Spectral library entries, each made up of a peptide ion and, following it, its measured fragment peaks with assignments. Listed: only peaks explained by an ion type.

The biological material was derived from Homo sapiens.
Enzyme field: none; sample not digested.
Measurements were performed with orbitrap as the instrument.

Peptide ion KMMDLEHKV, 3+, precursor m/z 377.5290
peak 84.045 / 109 [immonium E-H2O]; peak 84.082 / 1000 [immonium K-NH3]; peak 86.097 / 732 [immonium L/I]; peak 88.041 / 47 [immonium D]; peak 102.056 / 150 [immonium E]
peak 104.054 / 220 [immonium M]; peak 110.072 / 259 [immonium H]; peak 118.087 / 36 [y1]; peak 187.090 / 83 [b3-H2O++]; peak 192.123 / 22 [y3++]
peak 243.115 / 31 [b2-NH3]; peak 246.182 / 88 [y2]; peak 313.189 / 38 [y5++]; peak 362.181 / 19 [y6-NH3++]; peak 371.856 / 67 [precursor-NH3+++]
peak 383.241 / 124 [y3]; peak 436.224 / 24 [y7++]; peak 489.183 / 112 [b4-NH3]; peak 494.272 / 70 [y4-H2O]; peak 495.219 / 19 [DLEH internal]
peak 501.741 / 24 [y8++]; peak 506.211 / 70 [b4]; peak 512.284 / 37 [y4]; peak 625.366 / 23 [y5]; peak 740.394 / 105 [y6]
peak 871.434 / 63 [y7]
Assignment confidence: almost certain, 99%

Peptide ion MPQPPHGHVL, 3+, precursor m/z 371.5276
peak 86.097 / 487 [immonium L/I]; peak 101.071 / 32 [immonium Q]; peak 104.053 / 1000 [immonium M]; peak 110.072 / 184 [immonium H]; peak 132.102 / 94 [y1]
peak 201.104 / 26 [a2]; peak 231.170 / 53 [y2]; peak 294.155 / 41 [GHV internal]; peak 330.182 / 45 [y6++]; peak 368.226 / 41 [y3]
peak 378.712 / 134 [y7++]; peak 389.190 / 27 [PPHG internal]; peak 425.245 / 58 [y4]; peak 526.253 / 221 [PPHGH internal]; peak 528.262 / 55 [PHGHV internal]
peak 562.310 / 134 [y5]; peak 659.359 / 121 [y6]; peak 756.417 / 949 [y7]; peak 867.440 / 106 [y8-NH3]; peak 981.517 / 179 [y9]
Assignment confidence: almost certain, 99%

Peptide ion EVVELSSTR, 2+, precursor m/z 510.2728
peak 72.079 / 434 [immonium V]; peak 74.061 / 42 [immonium T]; peak 84.045 / 58 [immonium E-H2O]; peak 86.097 / 202 [immonium L/I]; peak 102.056 / 110 [a1]
peak 112.087 / 33 [immonium R-NH3]; peak 158.093 / 32 [y1-NH3]; peak 175.119 / 154 [y1]; peak 201.124 / 873 [a2]; peak 211.108 / 135 [b2-H2O]
peak 229.119 / 682 [b2]; peak 259.140 / 32 [y2-NH3]; peak 276.166 / 42 [y2]; peak 310.177 / 219 [b3-H2O]; peak 328.187 / 42 [b3]
peak 363.199 / 135 [y3]; peak 433.204 / 21 [y4-NH3]; peak 439.221 / 97 [b4-H2O]; peak 450.231 / 769 [y4]; peak 457.230 / 22 [b4]
peak 563.316 / 827 [y5]; peak 674.348 / 138 [y6-H2O]; peak 692.358 / 1000 [y6]; peak 773.410 / 29 [y7-H2O]; peak 791.426 / 968 [y7]
Assignment confidence: almost certain, 99%

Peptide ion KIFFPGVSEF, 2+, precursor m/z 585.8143
peak 84.045 / 104 [immonium E-H2O]; peak 84.082 / 669 [immonium K-NH3]; peak 86.097 / 217 [immonium L/I]; peak 102.056 / 287 [immonium E]; peak 120.081 / 1000 [immonium F]
peak 155.082 / 119 [PG internal]; peak 166.087 / 965 [y1]; peak 189.088 / 236 [SE-CO internal]; peak 199.072 / 110 [SE-H2O internal]; peak 214.192 / 29 [a2]
peak 217.082 / 553 [SE internal]; peak 254.150 / 269 [PGV internal]; peak 277.119 / 470 [y2-H2O]; peak 341.183 / 116 [PGVS internal]; peak 361.259 / 101 [a3]
peak 364.154 / 27 [y3-H2O]; peak 371.243 / 76 [b3-H2O]; peak 382.162 / 47 [y3]; peak 389.258 / 103 [b3]; peak 508.331 / 183 [a4]
peak 519.298 / 28 [b4-NH3]; peak 536.325 / 304 [b4]; peak 617.295 / 132 [y6-H2O]; peak 635.304 / 500 [y6]; peak 690.401 / 346 [b6]
peak 782.375 / 44 [y7]; peak 789.470 / 321 [b7]; peak 848.500 / 44 [a8]; peak 858.489 / 157 [b8-H2O]; peak 859.479 / 42 [b8-NH3]
peak 876.493 / 155 [b8]; peak 987.525 / 42 [b9-H2O]; peak 1005.541 / 163 [b9]
Assignment confidence: almost certain, 99%